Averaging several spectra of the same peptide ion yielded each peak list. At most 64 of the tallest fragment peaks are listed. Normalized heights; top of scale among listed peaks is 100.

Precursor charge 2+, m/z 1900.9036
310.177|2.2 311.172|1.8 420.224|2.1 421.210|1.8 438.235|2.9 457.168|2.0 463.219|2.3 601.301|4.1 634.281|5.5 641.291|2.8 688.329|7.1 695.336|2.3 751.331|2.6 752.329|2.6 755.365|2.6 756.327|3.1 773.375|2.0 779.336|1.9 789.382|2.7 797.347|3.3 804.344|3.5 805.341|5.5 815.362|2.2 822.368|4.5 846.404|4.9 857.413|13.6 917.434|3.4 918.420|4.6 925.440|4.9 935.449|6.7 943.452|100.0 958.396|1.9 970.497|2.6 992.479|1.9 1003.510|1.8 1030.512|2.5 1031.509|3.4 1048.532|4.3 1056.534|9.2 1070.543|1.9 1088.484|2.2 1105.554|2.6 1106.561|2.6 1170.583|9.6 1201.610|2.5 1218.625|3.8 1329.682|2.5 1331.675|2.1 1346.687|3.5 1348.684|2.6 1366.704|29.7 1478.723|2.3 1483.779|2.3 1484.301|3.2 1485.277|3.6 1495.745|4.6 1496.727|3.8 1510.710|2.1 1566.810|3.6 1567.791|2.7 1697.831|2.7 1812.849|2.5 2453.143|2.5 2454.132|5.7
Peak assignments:
| m/z | ion |
|---|---|
| 943.452 | y8 |
| 1366.704 | y12 |
| 1170.583 | y10 |
| 1056.534 | y9 |
| 688.329 | y5 |
| 935.449 | b9 |
| 805.341 | b8-NH3 |
| 634.281 | internal-PGTSYQ |
| 925.440 | y8-H2O |
| 846.404 | y7 |
| 918.420 | b9-NH3 |
| 822.368 | b8 |
| 1048.532 | b10 |
| 601.301 | y4 |
| 1218.625 | b12 |
| 804.344 | b8-H2O |
| 1346.687 | b13 |
| 1031.509 | b10-NH3 |
| 917.434 | b9-H2O |
| 756.327 | internal-PEDWLD |
| 438.235 | y3 |
| 641.291 | internal-PEDWL |
| 789.382 | y6 |
| 1106.561 | b11 isotope |
| 1105.554 | b11 |
| 751.331 | b7 |
| 1329.682 | b13-NH3 |
| 1201.610 | b12-NH3 |
| 1030.512 | b10-H2O |
| 463.219 | b4 |
| 310.177 | y2 |
| 420.224 | y3-H2O |
| 421.210 | y3-NH3 |
| 311.172 | internal-PVN |
Top candidate: YIADSNSALLGLQPEDWLDM[Oxidation]ADPVNIPGTSYQYK
Confidence: probable, 90%
Other possibilities: YIADSNSALLGLQPEDW[Oxidation]LDMADPVNIPGTSYQYK (unlikely, 10%)
Localization is not certain.
Molecular formula: C170H254N40O57S | Share of listed intensity explained: 74% | Backbone bonds with an ion: 18 of 33

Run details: This one is from Escherichia coli. Frag. method: HCD.